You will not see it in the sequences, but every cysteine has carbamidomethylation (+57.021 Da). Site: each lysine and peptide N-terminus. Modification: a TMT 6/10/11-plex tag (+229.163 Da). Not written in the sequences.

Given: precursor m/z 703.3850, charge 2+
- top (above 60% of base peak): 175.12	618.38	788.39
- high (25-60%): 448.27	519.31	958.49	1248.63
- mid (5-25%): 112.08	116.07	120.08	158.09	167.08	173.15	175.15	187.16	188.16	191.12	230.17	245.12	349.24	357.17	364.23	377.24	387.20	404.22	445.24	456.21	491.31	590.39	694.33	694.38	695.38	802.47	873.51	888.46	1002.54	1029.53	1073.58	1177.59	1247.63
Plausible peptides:
#1 FAAVPSAEAASR, probability 0.99
Mods: only the fixed ones
Theoretical neutral mass: 1404.7564 Da
Mass error: -0.7 ppm
Matched intensity: 75%
Cleavages seen: 9 of 11
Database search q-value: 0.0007
Neutral mass: 1404.755 Da
Order not shown by the fragments: P5-S6, A10-S11
Assignments: {"618.38": "b4", "788.39": "y8", "175.12": "y1", "519.31": "b3", "448.27": "b2", "958.49": "y10", "1029.53": "y11", "230.17": "cleaved tag", "802.47": "b6", "377.24": "b1", "349.24": "a1", "158.09": "y1-NH3", "694.38": "precursor-H2O++", "1002.54": "b8", "387.20": "y4-NH3", "456.21": "int PSAEA", "245.12": "y2-NH3", "873.51": "b7", "404.22": "y4", "491.31": "a3", "120.08": "immonium F", "1073.58": "b9"}

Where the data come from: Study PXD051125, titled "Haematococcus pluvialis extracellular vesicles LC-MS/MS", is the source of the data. The study profiles the proteins of extracellular vesicles isolated from the culture medium of the microalga Haematococcus pluvialis at three growth stages (green vegetative motile, green nonmotile, red nonmotile cyst), grown under high light and sodium acetate stress. Two biological replicates per stage were TMT-labelled, pooled, and fractionated by HPLC before LC-MS/MS. The sample: organism: Haematococcus pluvialis; material: extracellular vesicles from culture medium; treatment: high light (350 µmol/m2/s) and sodium acetate (45 mM) stress; extract: exosome protein extraction kit, tryptic peptides; method: TMT labelling, HPLC fractionation, LC-MS/MS. Proteins were digested with trypsin.